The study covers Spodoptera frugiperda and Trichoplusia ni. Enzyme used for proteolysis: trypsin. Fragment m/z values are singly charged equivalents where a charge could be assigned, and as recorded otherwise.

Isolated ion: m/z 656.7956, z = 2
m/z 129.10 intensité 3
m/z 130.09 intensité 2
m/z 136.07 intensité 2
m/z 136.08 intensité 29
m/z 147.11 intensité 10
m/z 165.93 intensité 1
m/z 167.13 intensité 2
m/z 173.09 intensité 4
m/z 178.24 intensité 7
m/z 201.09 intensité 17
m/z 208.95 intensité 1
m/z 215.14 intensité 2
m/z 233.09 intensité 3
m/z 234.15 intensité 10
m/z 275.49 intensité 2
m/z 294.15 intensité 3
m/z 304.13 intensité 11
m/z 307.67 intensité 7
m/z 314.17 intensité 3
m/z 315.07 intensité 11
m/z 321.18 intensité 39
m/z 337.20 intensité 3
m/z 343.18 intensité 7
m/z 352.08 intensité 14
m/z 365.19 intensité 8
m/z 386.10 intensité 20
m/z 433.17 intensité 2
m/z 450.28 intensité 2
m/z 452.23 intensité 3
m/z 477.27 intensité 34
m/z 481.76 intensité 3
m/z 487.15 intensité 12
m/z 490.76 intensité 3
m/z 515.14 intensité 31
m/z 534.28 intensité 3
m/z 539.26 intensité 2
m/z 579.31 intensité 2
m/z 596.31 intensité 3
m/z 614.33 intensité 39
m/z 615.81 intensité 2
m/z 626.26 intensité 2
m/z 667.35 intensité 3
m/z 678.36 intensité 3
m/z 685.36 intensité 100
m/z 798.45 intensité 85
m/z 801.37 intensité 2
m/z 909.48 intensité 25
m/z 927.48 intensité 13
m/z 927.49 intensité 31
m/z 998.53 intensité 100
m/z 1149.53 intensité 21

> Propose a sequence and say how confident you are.
YC[+47.9847]AEIAHGVSSK
Assignment confidence: very likely

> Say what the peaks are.
m/z 129.10: y1-H2O
m/z 130.09: y1-NH3
m/z 136.08: Imm-Y
m/z 147.11: y1
m/z 173.09: int AE-CO
m/z 201.09: int AE
m/z 234.15: y2
m/z 294.15: int HGV
m/z 307.67: y6 2+
m/z 314.17: int AEI
m/z 315.07: b2
m/z 321.18: y3
m/z 343.18: y7 2+
m/z 352.08: int C[+47.9847]AE
m/z 365.19: int AHGV
m/z 386.10: b3
m/z 477.27: y5
m/z 487.15: a4
m/z 490.76: y10-H2O 2+
m/z 515.14: b4
m/z 596.31: y6-H2O
m/z 614.33: y6
m/z 667.35: y7-H2O
m/z 685.36: y7
m/z 798.45: y8
m/z 909.48: y9-H2O
m/z 927.49: y9
m/z 998.53: y10
m/z 1149.53: y11

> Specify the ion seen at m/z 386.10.
The ion b3 gives the peak at m/z 386.10; it corresponds to the first 3 residues (YCA), charge 1+.

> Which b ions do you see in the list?
b2, b3 and b4.

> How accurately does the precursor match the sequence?
The deviation from the calculated m/z of 656.7955 is +0.1 ppm.